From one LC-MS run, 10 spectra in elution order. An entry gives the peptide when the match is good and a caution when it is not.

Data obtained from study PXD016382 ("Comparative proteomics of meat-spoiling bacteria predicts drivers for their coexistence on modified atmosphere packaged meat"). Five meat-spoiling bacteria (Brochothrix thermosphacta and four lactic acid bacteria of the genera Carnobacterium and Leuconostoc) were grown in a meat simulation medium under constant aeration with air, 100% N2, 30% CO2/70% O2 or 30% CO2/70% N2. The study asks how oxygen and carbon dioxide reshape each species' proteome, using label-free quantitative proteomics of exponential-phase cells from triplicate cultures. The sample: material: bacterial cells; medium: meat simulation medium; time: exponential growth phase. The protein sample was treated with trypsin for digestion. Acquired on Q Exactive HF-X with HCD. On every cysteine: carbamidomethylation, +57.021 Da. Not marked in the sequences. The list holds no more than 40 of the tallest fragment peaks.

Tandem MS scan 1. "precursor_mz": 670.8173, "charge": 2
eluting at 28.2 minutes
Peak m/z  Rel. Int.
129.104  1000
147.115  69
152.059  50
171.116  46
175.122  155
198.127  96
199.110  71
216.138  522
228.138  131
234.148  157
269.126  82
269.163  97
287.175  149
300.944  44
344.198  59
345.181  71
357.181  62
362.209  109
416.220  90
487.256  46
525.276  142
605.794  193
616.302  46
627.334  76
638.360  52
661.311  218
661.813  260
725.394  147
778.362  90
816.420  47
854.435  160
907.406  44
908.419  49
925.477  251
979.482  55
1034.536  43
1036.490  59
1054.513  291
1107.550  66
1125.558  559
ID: ERFESQMQER at M+1 - fair, 65%
Peak annotations: 175.122 is y_1 +R, 778.362 is y_6, 907.406 is y_7 +E, 605.794 is y_9++ +RF, 269.126 is b_2-NH3, 661.311 is parent-H2O++, 661.813 is parent-H2O++ isotope

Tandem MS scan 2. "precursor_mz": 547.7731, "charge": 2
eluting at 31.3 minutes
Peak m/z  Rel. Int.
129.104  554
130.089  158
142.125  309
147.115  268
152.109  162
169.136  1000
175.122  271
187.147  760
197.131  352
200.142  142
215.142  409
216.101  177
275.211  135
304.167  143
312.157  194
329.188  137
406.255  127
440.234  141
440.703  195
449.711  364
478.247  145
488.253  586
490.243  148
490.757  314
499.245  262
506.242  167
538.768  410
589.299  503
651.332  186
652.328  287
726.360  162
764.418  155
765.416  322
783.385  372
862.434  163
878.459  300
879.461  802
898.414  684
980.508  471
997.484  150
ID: PVDGHTPSER - firm, 99%
Peak annotations: 175.122 is y_1 +R, 304.167 is y_2 +E, 488.253 is y_4 +PS, 589.299 is y_5 +T, 726.360 is y_6 +H, 783.385 is y_7 +G, 898.414 is y_8 +D, 449.711 is y_8++, 997.484 is y_9 +V, 499.245 is y_9++, 197.131 is b_2 +PV, 312.157 is b_3 +D, 506.242 is b_5 +GH, 440.703 is y_8-H2O++, 490.243 is y_9-H2O++, 169.136 is a_2, 478.247 is a_5, 538.768 is parent-H2O++

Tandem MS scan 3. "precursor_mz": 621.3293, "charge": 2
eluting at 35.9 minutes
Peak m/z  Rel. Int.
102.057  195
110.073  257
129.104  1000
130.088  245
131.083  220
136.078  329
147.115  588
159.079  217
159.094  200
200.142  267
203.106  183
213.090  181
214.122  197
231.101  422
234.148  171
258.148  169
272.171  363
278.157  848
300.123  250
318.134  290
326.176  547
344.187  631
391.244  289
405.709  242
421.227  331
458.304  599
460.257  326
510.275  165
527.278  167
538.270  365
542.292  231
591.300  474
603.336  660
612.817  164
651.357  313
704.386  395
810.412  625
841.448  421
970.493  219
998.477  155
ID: SALEHIMGQQK - firm, 99%
Peak annotations: 147.115 is y_1 +K, 460.257 is y_4 +GQQ, 591.300 is y_5 +M, 704.386 is y_6 +I, 841.448 is y_7 +H, 421.227 is y_7++, 970.493 is y_8 +E, 542.292 is y_9++ +L, 159.079 is b_2 +SA, 538.270 is b_5 +LEH, 651.357 is b_6 +I, 129.104 is y_1-H2O, 130.088 is y_1-NH3, 258.148 is y_2-NH3, 344.187 is y_6-NH3++, 131.083 is a_2, 510.275 is a_5, 612.817 is parent-NH3++, 102.057 is imm E, 110.073 is imm H

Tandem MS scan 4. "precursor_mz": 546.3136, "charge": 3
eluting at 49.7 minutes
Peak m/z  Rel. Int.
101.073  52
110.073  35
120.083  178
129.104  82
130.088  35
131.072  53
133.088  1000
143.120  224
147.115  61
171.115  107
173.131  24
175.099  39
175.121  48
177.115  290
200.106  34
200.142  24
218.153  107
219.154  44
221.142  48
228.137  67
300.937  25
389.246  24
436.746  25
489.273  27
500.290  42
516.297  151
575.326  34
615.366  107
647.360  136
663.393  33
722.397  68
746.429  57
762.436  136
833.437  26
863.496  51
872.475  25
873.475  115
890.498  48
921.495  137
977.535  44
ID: KGTGVGFVQFVNQVR at M+1 - firm, 99%
Peak annotations: 175.121 is y_1 +R, 516.297 is y_4 +NQV, 615.366 is y_5 +V, 762.436 is y_6 +F, 890.498 is y_7 +Q, 500.290 is b_6, 647.360 is b_7 +F, 746.429 is b_8 +V, 873.475 is y_7-NH3, 722.397 is b_14-H2O++, 101.073 is imm Q, 120.083 is imm F

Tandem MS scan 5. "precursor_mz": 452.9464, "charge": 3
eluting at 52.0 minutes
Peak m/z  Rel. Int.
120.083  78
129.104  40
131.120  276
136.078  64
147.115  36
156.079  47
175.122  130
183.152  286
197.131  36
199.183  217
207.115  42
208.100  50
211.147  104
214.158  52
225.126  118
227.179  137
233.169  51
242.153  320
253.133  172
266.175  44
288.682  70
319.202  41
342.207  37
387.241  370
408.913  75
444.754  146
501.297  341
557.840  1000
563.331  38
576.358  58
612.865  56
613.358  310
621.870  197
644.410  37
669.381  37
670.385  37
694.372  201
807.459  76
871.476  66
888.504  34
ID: LQIIDLESLRR at M+1 - fair, 80% / LQLIDLESLRR at M+1 - speculative, 20%
Peak annotations under the best match: 175.122 is y_1 +R, 266.175 is y_4++ +SLR, 387.241 is y_6++ +LE, 888.504 is y_7 +D, 444.754 is y_7++, 501.297 is y_8++ +I, 557.840 is y_9++ +I, 621.870 is y_10++ +Q, 242.153 is b_2 +LQ, 871.476 is y_7-NH3, 612.865 is y_10-H2O++, 613.358 is y_10-NH3++, 225.126 is b_2-NH3, 214.158 is a_2, 199.183 is int II-CO, 227.179 is int II, 342.207 is int IID

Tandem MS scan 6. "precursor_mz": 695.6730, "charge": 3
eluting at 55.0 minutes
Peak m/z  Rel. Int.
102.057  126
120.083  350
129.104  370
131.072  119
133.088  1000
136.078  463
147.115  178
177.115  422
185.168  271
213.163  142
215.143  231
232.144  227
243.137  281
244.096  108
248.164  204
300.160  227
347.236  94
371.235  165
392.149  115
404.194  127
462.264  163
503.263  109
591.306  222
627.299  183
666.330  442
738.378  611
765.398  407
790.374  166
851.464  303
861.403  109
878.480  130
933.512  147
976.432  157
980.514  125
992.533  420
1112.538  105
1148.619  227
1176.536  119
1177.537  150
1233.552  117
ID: KMGYFYADQELFEDVTK at M+1 - firm, 99%
Peak annotations: 147.115 is y_1 +K, 248.164 is y_2 +T, 347.236 is y_3 +V, 462.264 is y_4 +D, 591.306 is y_5 +E, 738.378 is y_6 +F, 851.464 is y_7 +L, 980.514 is y_8 +E, 627.299 is b_5, 790.374 is b_6 +Y, 861.403 is b_7 +A, 976.432 is b_8 +D, 1233.552 is b_10 +QE, 129.104 is y_1-H2O, 392.149 is int FED, 102.057 is imm E, 120.083 is imm F, 136.078 is imm Y

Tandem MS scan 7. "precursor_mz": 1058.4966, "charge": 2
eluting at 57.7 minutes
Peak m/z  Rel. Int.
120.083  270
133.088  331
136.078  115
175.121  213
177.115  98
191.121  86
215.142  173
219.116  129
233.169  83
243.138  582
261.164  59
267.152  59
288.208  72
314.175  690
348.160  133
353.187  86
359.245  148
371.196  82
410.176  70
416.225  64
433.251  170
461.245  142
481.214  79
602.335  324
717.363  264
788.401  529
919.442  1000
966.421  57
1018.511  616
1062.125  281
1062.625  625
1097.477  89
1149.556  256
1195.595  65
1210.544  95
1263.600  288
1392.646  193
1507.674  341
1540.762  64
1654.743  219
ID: IEAFFDENMVMADNEAIR at M+1 - firm, 99%
Peak annotations: 175.121 is y_1 +R, 288.208 is y_2 +I, 359.245 is y_3 +A, 602.335 is y_5 +NE, 717.363 is y_6 +D, 788.401 is y_7 +A, 919.442 is y_8 +M, 1018.511 is y_9 +V, 1149.556 is y_10 +M, 1263.600 is y_11 +N, 1392.646 is y_12 +E, 1507.674 is y_13 +D, 1654.743 is y_14 +F, 243.138 is b_2 +IE, 314.175 is b_3 +A, 461.245 is b_4 +F, 1097.477 is b_9, 215.142 is a_2, 433.251 is a_4, 191.121 is int AF-CO, 219.116 is int AF, 348.160 is int EAF, 410.176 is int FFD, 481.214 is int AFFD, 120.083 is imm F

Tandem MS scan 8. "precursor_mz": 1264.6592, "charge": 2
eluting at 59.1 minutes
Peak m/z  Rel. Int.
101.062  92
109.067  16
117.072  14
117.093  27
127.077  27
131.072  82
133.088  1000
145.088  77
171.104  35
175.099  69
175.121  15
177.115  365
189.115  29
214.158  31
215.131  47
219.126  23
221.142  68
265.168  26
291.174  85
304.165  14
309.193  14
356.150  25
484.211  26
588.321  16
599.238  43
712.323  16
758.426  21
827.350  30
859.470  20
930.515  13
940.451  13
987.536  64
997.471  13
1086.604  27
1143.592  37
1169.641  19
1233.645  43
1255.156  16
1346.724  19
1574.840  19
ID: QIPEEQDIDLIM[Oxidation]VGATGLNAVER at M+1 - good, 90%
Peak annotations: 175.121 is y_1 +R, 304.165 is y_2 +E, 588.321 is y_5 +NAV, 758.426 is y_7 +GL, 859.470 is y_8 +T, 930.515 is y_9 +A, 987.536 is y_10 +G, 1086.604 is y_11 +V, 1233.645 is y_12 +M[Oxidation], 1346.724 is y_13 +I, 1574.840 is y_15 +DL, 1143.592 is y_21++, 1169.641 is y_12-CH4SO, 214.158 is a_2, 1255.156 is parent-H2O++

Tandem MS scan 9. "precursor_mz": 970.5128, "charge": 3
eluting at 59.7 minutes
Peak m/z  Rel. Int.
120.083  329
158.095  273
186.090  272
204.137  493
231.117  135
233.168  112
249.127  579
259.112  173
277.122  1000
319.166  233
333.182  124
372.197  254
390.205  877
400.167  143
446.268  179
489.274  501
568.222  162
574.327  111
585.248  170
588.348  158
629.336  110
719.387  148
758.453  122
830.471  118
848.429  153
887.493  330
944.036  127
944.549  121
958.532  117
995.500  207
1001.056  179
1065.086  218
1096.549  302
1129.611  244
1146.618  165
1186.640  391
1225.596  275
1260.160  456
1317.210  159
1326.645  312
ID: EFIFNEQNLNRPFLSTAEALQLEGK at M+1 - firm, 99%
Peak annotations: 204.137 is y_2 +GK, 333.182 is y_3 +E, 446.268 is y_4 +L, 574.327 is y_5 +Q, 758.453 is y_7 +AL, 887.493 is y_8 +E, 958.532 is y_9 +A, 1146.618 is y_11 +ST, 830.471 is y_15++, 944.036 is y_17++ +LN, 1001.056 is y_18++ +N, 1065.086 is y_19++ +Q, 1129.611 is y_20++ +E, 1186.640 is y_21++ +N, 1260.160 is y_22++ +F, 277.122 is b_2 +EF, 390.205 is b_3 +I, 259.112 is b_2-H2O, 372.197 is b_3-H2O, 249.127 is a_2, 120.083 is imm F

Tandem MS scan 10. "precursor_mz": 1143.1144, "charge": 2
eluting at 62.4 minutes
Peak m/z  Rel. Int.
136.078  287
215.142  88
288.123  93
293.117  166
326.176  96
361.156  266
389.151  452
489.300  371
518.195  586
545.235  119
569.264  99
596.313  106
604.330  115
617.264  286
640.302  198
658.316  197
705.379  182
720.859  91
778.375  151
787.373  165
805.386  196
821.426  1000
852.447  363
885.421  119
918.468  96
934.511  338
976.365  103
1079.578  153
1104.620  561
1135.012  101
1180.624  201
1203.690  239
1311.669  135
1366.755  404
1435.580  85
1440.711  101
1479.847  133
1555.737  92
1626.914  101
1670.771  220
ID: EITADGAFIYVGILPQTNSFK at M+1 - good, 90%
Peak annotations: 596.313 is y_5, 821.426 is y_7 +PQ, 934.511 is y_8 +L, 1104.620 is y_10 +GI, 1203.690 is y_11 +V, 1366.755 is y_12 +Y, 1479.847 is y_13 +I, 1626.914 is y_14 +F, 658.316 is b_7, 805.386 is b_8 +F, 918.468 is b_9 +I, 326.176 is b_3-H2O, 569.264 is b_6-H2O, 640.302 is b_7-H2O, 787.373 is b_8-H2O, 215.142 is a_2, 288.123 is int TAD, 136.078 is imm Y